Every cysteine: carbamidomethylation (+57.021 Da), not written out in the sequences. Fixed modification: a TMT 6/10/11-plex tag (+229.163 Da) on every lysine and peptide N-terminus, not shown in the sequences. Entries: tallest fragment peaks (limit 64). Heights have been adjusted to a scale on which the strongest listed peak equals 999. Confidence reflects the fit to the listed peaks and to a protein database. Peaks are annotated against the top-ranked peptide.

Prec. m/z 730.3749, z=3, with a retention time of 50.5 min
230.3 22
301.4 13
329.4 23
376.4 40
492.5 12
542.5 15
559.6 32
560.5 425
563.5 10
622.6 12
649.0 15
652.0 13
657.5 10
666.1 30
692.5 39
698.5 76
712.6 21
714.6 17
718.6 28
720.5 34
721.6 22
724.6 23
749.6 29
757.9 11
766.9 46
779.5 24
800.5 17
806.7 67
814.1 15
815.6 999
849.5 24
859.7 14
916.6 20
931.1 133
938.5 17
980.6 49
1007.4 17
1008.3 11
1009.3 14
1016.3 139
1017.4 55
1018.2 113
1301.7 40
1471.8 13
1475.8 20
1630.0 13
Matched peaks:
815.6 → b14++
560.5 → y3+
931.1 → y16++
376.4 → y1+
749.6 → y13++
849.5 → y15++
724.6 → p-H2O+++
329.4 → b1+
1630.0 → b14+
492.5 → b2+
563.5 → b3+
Suggested sequence: VYAENSAGLSSPSDPSK + a sodium ion in place of a proton (+21.982 Da) (site open)
Posterior probability: 0.90
Protein match: Titin (Ttn, A2ASS6) | Organism: Mus musculus

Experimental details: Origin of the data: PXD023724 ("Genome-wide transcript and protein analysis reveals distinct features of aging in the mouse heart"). Sample origin: Mus musculus. Cross-sectional aging study of hearts from genetically diverse Diversity Outbred mice at 6, 12 and 18 months of age, combining transcriptome and TMT proteome data to find age-related changes and genetic loci modulating them. Ten mice of mixed age and sex were labelled per TMT 10-plex batch, and each batch was fractionated. Whole hearts lysed in SDS buffer, reduced/alkylated, methanol/chloroform precipitated, Lys-C/trypsin digested, TMT 10-plex labelled, basic reversed-phase fractionated into 24 fractions, LC-MS/MS on Orbitrap Fusion. Conditions of this sample: strain: Diversity Outbred; material: heart; mixed in run: 10 mice of ages 6, 12 and 18 months, both sexes. The protein sample was treated with trypsin for digestion. For these measurements the instrument was Orbitrap Fusion and fragmentation was done by CID. The fragment scans are low resolution (about ±0.5 m/z).